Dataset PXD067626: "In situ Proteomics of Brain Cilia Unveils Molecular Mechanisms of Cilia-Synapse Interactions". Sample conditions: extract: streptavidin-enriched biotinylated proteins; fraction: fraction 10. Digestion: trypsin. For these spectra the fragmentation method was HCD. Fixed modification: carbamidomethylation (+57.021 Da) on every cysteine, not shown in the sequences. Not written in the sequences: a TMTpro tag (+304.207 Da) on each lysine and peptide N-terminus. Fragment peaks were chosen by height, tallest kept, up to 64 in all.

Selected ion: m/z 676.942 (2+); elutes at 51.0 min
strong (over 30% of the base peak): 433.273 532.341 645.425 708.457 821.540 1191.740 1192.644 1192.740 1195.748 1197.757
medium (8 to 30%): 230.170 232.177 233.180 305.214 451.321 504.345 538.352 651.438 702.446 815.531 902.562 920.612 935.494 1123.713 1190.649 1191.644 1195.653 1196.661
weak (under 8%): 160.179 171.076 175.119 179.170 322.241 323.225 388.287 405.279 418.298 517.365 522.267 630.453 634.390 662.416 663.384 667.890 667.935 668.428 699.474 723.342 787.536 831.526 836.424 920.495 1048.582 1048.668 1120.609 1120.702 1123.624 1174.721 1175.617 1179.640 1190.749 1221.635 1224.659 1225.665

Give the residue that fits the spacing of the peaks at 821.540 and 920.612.
The match is valine (V): gap 99.072, residue mass 99.068.

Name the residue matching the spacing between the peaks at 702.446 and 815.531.
Measured gap 113.085 versus residue mass 113.084: a match to leucine or isoleucine (L/I).

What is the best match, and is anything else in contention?
  QVLGLSK | 98%

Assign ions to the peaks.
[(305.21, "cleaved tag"), (405.28, "a1"), (433.27, "b1"), (451.32, "y1"), (504.35, "a2"), (532.34, "b2"), (538.35, "y2"), (645.43, "b3"), (651.44, "y3"), (667.94, "precursor-H2O^2"), (668.43, "precursor-NH3^2"), (702.45, "b4"), (708.46, "y4"), (787.54, "a5"), (815.53, "b5"), (821.54, "y5"), (902.56, "b6"), (920.61, "y6")]